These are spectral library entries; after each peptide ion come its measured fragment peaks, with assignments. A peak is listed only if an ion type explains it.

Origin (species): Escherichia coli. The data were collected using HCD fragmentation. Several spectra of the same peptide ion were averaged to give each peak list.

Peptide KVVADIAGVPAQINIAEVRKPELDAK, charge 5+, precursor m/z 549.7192
	197.130,"9" "internal VP"
	200.105,"12" "internal AQ"
	200.140,"14" "y2-H2O"
	201.124,"13" "y2-NH3"
	218.151,"56" "y2"
	286.142,"5" "internal VAD"
	297.157,"50" "internal PAQ"
	333.179,"6" "y3"
	349.218,"11" "b7^2+"
	377.729,"6" "b8^2+"
	410.244,"11" "internal PAQI"
	446.263,"7" "y4"
	495.296,"9" "b5-H2O"
	513.307,"30" "b5"
	528.318,"18" "y9^2+"
	592.839,"17" "y10^2+"
	598.393,"6" "a6"
	626.391,"45" "b6"
	628.357,"38" "y11^2+"
	631.362,"78" "y17^3+"
	672.359,"9" "y6"
	684.899,"14" "y12^2+"
	697.430,"7" "b7"
	726.456,"9" "a8"
	736.436,"5" "b8-H2O"
	741.921,"38" "y13^2+"
	754.449,"100" "b8"
	798.464,"42" "y14^2+"
	853.513,"24" "b9"
	853.982,"19" "y15-NH3^2+"
	854.494,"21" "y15-NH3^2+ iso1"
	862.494,"39" "y15^2+"
	889.500,"5" "y16-NH3^2+"
	898.012,"40" "y16^2+"
	946.541,"10" "y17^2+"
	1255.707,"9" "y11"
Certainty: 99%

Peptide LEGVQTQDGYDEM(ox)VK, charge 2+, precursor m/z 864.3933
	101.071,"21" "imm. Q"
	129.102,"63" "y1-H2O"
	147.113,"26" "y1"
	157.097,"20" "internal GV"
	215.139,"47" "a2"
	243.134,"80" "b2"
	285.156,"25" "internal GVQ"
	300.156,"100" "b3"
	371.229,"76" "a4"
	393.217,"19" "y3"
	399.225,"31" "b4"
	522.261,"27" "y4"
	527.284,"21" "b5"
	610.326,"17" "b6-H2O"
	656.283,"28" "y11-H2O^2+"
	793.374,"17" "y7-CH4SO"
	857.369,"51" "y7"
	908.401,"21" "y8-CH4SO"
	972.394,"66" "y8"
	1083.438,"26" "y9-NH3"
	1100.459,"31" "y9"
	1137.509,"37" "y10-CH4SO"
	1201.504,"96" "y10"
	1312.542,"37" "y11-NH3"
	1329.562,"37" "y11"
Certainty: 99%

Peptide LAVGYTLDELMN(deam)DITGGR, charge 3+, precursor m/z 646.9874
	136.076,"25" "imm. Y"
	143.117,"4" "internal AV-CO"
	157.134,"17" "a2"
	158.092,"6" "y1-NH3"
	171.113,"3" "internal AV"
	175.119,"23" "y1"
	185.129,"27" "b2"
	193.097,"6" "internal GY-CO"
	217.136,"5" "internal LM-CO"
	221.092,"5" "internal GY"
	228.134,"3" "internal AVG"
	231.061,"4" "internal N(deam)D"
	232.141,"3" "y2"
	245.077,"15" "internal DE"
	245.132,"3" "internal LM"
	289.161,"26" "y3"
	322.139,"7" "internal GYT"
	362.103,"7" "internal MN(deam)D"
	373.183,"7" "y4-NH3"
	390.210,"71" "y4"
	432.701,"4" "y8^2+"
	435.225,"3" "internal GYTL"
	459.207,"4" "internal TLDE"
	503.295,"59" "y5"
	587.324,"8" "b6-H2O"
	605.330,"6" "b6"
	618.320,"41" "y6"
	715.337,"14" "y7-H2O"
	733.353,"100" "y7"
	815.426,"4" "b8-H2O"
	833.442,"12" "b8"
	864.393,"67" "y8"
	944.479,"9" "b9-H2O"
	962.484,"20" "b9"
	977.480,"12" "y9"
	1075.568,"5" "b10"
	1221.550,"9" "y11"
Certainty: 99%

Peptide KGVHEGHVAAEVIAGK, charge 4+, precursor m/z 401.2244
	115.087,"8" "internal AA-CO"
	129.102,"92" "y1-H2O"
	130.087,"34" "y1-NH3"
	143.082,"10" "internal AA"
	143.118,"6" "internal VA-CO"
	147.113,"49" "y1"
	157.134,"16" "internal IA-CO"
	169.097,"5" "b2-NH3"
	171.113,"7" "internal VA"
	185.129,"11" "internal IA"
	186.124,"28" "b2"
	187.108,"7" "y2-NH3"
	194.632,"5" "y4^2+"
	195.088,"6" "internal GH"
	201.087,"13" "internal AE"
	204.134,"75" "y2"
	257.161,"5" "y3-H2O"
	272.124,"6" "internal AAE"
	275.171,"100" "y3"
	300.156,"10" "internal AEV"
	364.677,"24" "b7-NH3^2+"
	373.191,"56" "b7^2+"
	388.255,"42" "y4"
	414.212,"11" "b8-NH3^2+"
	422.725,"31" "b8^2+"
	449.730,"16" "b9-NH3^2+"
	458.243,"50" "b9^2+"
	485.249,"10" "b10-NH3^2+"
	487.324,"13" "y5"
	493.762,"38" "b10^2+"
	549.771,"9" "b11-NH3^2+"
	558.284,"36" "b11^2+"
	608.317,"7" "b6"
	616.367,"5" "y6"
	687.401,"15" "y7"
	728.348,"10" "b7-NH3"
	745.374,"23" "b7"
	844.443,"6" "b8"
Certainty: 99%

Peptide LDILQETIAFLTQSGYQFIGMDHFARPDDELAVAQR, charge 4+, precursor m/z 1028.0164
	286.177,"10" "internal TIA"
	314.209,"10" "a3"
	326.172,"11" "internal ETI-H2O"
	342.204,"86" "b3"
	344.183,"25" "internal ETI"
	371.194,"11" "internal LQE"
	455.286,"19" "b4"
	583.341,"23" "b5"
	712.385,"16" "b6"
	744.386,"12" "y13^2+"
	786.450,"37" "y7"
	795.430,"24" "b7-H2O"
	812.918,"69" "y14^2+"
	870.428,"18" "y15^2+"
	901.478,"31" "y8"
	908.516,"17" "b8-H2O"
	935.951,"13" "y16^2+"
	951.458,"23" "y25^3+"
	964.463,"100" "y17^2+"
	997.557,"13" "b9"
	1021.004,"50" "y18^2+"
	1061.855,"17" "y28^3+"
	1094.542,"66" "y19^2+"
	1113.560,"15" "y10"
	1150.062,"20" "y20-NH3^2+"
	1158.576,"42" "y20^2+"
	1240.104,"24" "y21^2+"
	1268.616,"68" "y22^2+"
	1303.622,"16" "y23-NH3^2+"
	1312.125,"90" "y23^2+"
	1367.650,"26" "y24-NH3^2+"
	1376.164,"31" "y24^2+"
	1418.171,"13" "y25-NH3^2+"
	1426.681,"67" "y25^2+"
	1483.222,"29" "y26^2+"
	1556.757,"23" "y27^2+"
	1592.271,"18" "y28^2+"
	1624.823,"13" "y14"
Certainty: 99%